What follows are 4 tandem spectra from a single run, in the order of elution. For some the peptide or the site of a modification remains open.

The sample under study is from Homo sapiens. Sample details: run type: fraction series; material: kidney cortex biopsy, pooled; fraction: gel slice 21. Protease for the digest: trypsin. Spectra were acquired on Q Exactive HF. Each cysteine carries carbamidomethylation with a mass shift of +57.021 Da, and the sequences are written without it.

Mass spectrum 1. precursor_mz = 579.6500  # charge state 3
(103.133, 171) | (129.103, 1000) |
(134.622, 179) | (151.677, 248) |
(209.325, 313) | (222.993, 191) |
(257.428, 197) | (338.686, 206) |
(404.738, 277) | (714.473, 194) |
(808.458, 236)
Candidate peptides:
1. KHSAILASPNPDEKTK isolated at M+1 (prob. 60%)
2. anything else (prob. 40%)
Fragment ions: b8+ at 808.458, b8++ at 404.738, y1-H2O+ at 129.103

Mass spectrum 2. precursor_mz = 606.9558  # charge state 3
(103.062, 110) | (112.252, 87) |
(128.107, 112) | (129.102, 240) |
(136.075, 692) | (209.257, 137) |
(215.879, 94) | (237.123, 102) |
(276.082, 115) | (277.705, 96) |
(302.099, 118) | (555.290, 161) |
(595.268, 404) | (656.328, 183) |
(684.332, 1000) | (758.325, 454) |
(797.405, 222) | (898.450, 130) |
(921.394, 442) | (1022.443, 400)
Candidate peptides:
1. [Acetyl]-LRENELTYYCCKK (prob. 85%)
2. anything else (prob. 15%)
Protein: CD59 glycoprotein (CD59, P13987)
Fragment ions: y4+ at 595.268, y5+ at 758.325, y6+ at 921.394, y7+ at 1022.443, b4+ at 555.290, b5+ at 684.332, b6+ at 797.405, b7+ at 898.450, y1-H2O+ at 129.102, a1+ at 128.107, imm(Y) at 136.075

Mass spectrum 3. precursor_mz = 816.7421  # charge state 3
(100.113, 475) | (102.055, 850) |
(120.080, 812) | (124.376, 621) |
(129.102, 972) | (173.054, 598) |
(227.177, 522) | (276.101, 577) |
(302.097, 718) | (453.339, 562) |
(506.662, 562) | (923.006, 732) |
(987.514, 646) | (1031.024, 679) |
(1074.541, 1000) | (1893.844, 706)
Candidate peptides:
1. NGESSELDLQ[Deamidated]GIRIDSDISGTLK (prob. 35%)
2. N[Deamidated]GESSELDLQGIRIDSDISGTLK (prob. 10%)
3. anything else (prob. 55%)
Fragment ions for the first candidate: y17++ at 923.006, y18++ at 987.514, y19++ at 1031.024, y20++ at 1074.541, y1-H2O+ at 129.102, imm(E) at 102.055

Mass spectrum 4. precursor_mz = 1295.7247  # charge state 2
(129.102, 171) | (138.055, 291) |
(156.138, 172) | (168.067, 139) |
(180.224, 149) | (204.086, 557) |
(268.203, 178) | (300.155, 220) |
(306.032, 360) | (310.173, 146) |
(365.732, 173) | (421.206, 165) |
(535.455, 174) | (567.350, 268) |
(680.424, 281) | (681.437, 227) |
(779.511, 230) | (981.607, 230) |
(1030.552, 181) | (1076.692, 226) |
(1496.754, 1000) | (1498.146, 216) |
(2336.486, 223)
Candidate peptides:
1. [Delta:H(2)C(2)]-LKLGEIVTTIPTIGFNVETVEYK (prob. 40%)
2. anything else (prob. 60%)
Fragment ions: y2+ at 310.173, y13+ at 1496.754, b2+ at 268.203, b5+ at 567.350, b6+ at 680.424, b7+ at 779.511, b9+ at 981.607, y1-H2O+ at 129.102, y3-H2O+ at 421.206, b10-H2O+ at 1076.692, internal LGE at 300.155